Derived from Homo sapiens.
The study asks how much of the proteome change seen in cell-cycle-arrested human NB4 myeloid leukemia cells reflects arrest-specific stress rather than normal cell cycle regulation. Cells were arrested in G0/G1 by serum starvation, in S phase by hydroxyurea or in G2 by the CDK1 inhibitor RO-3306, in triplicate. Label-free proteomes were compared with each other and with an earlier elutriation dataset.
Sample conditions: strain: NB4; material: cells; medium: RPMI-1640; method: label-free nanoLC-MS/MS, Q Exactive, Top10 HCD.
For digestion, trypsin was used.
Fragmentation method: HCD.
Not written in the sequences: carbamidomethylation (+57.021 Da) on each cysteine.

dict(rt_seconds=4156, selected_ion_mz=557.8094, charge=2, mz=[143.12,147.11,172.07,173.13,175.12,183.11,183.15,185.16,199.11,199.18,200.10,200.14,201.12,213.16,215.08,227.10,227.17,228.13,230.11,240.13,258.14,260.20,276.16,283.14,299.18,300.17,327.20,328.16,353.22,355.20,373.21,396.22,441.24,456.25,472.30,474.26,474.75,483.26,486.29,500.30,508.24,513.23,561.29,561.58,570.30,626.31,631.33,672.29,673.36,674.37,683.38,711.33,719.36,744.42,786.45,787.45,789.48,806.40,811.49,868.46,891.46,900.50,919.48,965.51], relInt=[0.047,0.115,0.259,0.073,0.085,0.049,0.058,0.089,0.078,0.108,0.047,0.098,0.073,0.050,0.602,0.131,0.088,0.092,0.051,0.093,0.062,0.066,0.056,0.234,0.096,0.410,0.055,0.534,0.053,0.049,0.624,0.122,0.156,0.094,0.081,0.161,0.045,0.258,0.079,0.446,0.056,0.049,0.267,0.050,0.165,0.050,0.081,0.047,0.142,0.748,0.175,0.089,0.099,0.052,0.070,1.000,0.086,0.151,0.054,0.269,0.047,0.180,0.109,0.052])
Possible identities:
#1 [Carbamyl]-GNIIISTPEK (99%)
Modified residues: carbamylation on the N-terminus
Elemental formula: C48H83N13O17
Theoretical neutral mass: 1113.6030 Da
Precursor mass error: +1.1 ppm
Backbone bonds with an ion: 7 of 9
Protein match: U5 small nuclear ribonucleoprotein 200 kDa helicase (SNRNP200, O75643)
Protein positions: 1422-1431
Species: Homo sapiens
Interpreted peaks: 147.11 y1, 173.13 int IS-CO, 183.11 int IS-H2O, 199.11 int TP, 199.18 int II-CO, 200.14 int NI-CO, 201.12 int IS, 215.08 b2, 227.10 int PE, 227.17 int II, 228.13 int NI, 258.14 y2-H2O, 300.17 a3, 328.16 b3, 355.20 y3-H2O, 373.21 y3, 441.24 b4, 456.25 y4-H2O, 474.26 y4, 561.29 y5, 674.37 y6, 787.45 y7